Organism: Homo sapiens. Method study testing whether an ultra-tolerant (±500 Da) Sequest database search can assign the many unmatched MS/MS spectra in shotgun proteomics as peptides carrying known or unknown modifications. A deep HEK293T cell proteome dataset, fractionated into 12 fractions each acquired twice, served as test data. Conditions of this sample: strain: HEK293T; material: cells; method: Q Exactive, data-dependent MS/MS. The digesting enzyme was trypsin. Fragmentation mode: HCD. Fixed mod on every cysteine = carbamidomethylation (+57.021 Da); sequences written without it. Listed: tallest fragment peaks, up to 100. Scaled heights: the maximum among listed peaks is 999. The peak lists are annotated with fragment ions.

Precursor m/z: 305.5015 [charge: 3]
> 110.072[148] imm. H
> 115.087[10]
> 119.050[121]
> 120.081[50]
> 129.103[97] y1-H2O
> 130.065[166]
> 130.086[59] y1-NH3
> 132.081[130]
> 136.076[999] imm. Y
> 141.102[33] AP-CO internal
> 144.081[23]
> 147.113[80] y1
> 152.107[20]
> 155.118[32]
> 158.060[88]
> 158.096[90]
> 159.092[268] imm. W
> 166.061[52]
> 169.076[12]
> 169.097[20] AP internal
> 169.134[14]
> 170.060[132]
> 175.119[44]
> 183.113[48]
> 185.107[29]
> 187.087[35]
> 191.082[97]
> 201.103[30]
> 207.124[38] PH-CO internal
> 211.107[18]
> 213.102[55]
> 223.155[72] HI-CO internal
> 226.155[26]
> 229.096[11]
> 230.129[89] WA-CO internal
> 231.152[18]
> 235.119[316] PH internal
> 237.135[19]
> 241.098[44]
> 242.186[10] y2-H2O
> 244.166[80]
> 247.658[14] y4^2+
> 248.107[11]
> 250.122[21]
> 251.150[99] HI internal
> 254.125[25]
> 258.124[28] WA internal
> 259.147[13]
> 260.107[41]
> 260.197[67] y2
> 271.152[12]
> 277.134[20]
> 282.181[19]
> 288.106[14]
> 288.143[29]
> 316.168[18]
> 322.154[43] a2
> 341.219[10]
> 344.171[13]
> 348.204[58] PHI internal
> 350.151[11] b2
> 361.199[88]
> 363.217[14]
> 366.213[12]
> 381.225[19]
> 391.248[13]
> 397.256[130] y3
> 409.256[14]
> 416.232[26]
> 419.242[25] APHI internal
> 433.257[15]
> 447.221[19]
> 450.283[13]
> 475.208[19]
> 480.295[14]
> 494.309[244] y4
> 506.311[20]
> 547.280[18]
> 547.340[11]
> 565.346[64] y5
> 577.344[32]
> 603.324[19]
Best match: YWAPHIK
Confidence in the match: 0.98
PTMs: none
Calculated mass: 913.4810 Da
Precursor mass error: +1.8 ppm
Intensity explained: 59%
Cleavages seen: 5 of 6
Protein: RNA helicase aquarius (AQR, O60306)
Protein positions: 30-36
Taxon: Homo sapiens
Observed mass: 913.483 Da
Order taken from the database: Y1-W2